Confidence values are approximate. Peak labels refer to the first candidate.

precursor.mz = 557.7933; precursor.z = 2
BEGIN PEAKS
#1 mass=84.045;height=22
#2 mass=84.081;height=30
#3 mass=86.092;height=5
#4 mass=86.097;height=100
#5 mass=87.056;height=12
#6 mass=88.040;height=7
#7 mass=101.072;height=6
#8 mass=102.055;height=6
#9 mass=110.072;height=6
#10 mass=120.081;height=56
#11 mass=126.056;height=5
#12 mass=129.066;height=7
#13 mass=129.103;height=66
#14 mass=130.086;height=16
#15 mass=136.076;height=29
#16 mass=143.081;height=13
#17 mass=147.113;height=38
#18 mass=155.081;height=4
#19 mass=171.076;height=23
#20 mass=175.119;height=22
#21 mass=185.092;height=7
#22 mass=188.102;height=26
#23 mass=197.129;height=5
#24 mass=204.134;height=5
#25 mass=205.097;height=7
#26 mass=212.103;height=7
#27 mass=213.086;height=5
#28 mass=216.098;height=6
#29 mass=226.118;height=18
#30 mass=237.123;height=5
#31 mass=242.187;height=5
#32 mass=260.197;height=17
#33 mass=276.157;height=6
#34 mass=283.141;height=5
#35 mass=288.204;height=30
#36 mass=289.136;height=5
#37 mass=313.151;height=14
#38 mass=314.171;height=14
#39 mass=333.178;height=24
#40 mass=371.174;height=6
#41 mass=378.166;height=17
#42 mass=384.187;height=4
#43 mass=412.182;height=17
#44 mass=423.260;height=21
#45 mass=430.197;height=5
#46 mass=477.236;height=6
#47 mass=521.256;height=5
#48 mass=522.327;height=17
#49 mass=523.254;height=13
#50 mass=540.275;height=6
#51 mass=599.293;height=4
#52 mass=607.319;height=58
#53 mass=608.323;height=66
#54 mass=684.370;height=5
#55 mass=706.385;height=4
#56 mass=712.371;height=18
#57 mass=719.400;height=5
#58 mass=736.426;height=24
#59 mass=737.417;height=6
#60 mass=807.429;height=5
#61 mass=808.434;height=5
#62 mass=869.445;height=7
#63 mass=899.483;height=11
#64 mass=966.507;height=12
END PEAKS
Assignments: 147.113 [y1+ +K] | 260.197 [y2+ +L] | 423.260 [y3+ +Y] | 522.327 [y4+ +V] | 736.426 [y6+ +DV] | 899.483 [y7+ +Y] | 216.098 [b2+ +NT] | 129.103 [y1-H2O+] | 130.086 [y1-NH3+] | 242.187 [y2-H2O+] | 719.400 [y6-NH3+] | 87.056 [a1+] | 188.102 [a2+] | 314.171 [int DVV] | 378.166 [int YDV] | 477.236 [int YDVV] | 84.081 [immonium K-NH3] | 86.097 [immonium L/I] | 88.040 [immonium D] | 136.076 [immonium Y]
Matches:
* NTYDVVYLK: very strong
Modifications: none | Calculated mass: 1113.5706 Da | Error: +1.3 ppm | Order taken from the database: N1-T2, D4-V5

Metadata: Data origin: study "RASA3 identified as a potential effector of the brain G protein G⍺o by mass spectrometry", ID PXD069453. The sample was obtained from Mus musculus. Sample conditions: material: whole brain lysate immunoprecipitate; treatment: anti-Gαo IP, GTPγS; dose: 100 µM nucleotide; extract: gel plug in-gel tryptic digest. enzyme=trypsin. Which instrument? Q Exactive Plus.